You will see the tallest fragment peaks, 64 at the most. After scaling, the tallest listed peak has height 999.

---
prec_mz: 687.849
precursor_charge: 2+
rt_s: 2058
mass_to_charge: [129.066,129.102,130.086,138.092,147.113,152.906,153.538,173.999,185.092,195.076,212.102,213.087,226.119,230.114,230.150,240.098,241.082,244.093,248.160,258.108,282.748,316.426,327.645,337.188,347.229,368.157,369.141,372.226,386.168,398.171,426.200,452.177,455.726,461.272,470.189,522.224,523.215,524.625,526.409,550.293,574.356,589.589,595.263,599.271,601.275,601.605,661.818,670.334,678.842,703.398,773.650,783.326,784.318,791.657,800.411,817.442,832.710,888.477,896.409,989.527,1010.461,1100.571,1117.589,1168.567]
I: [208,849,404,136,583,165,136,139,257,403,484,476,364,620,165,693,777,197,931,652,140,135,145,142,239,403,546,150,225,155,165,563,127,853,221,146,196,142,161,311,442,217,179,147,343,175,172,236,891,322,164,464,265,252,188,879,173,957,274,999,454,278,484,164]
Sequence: QEQTANEINVTK [confident]
Modifications: none | Calculated monoisotopic mass: 1373.6787 Da | Explained intensity: 67% | Order not shown by the fragments: Q1-E2
Fragment annotation:
* 129.102 = y_1-H2O
* 130.086 = y_1-NH3
* 147.113 = y_1
* 230.114 = a_2
* 230.150 = y_2-H2O
* 240.098 = b_2-H2O
* 241.082 = b_2-NH3
* 244.093 = int. NE
* 248.160 = y_2
* 258.108 = b_2
* 347.229 = y_3
* 368.157 = b_3-H2O
* 369.141 = b_3-NH3
* 386.168 = b_3
* 461.272 = y_4
* 470.189 = b_4-NH3
* 550.293 = y_10-H2O^2+
* 574.356 = y_5
* 678.842 = prec-H2O^2+
* 703.398 = y_6
* 783.326 = b_7-H2O
* 784.318 = b_7-NH3
* 800.411 = y_7-NH3
* 817.442 = y_7
* 888.477 = y_8
* 896.409 = b_8-H2O
* 989.527 = y_9
* 1010.461 = b_9-H2O
* 1117.589 = y_10

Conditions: Derived from Trichoplusia ni. Experimental condition: strain: High Five cells; material: purified recombinant human UBR4/KCMF1/CALM1 complex with copurified insect proteins; extract: HisTrap affinity and size-exclusion purification. Digest: trypsin. Acquired on Orbitrap Exploris 480 with HCD.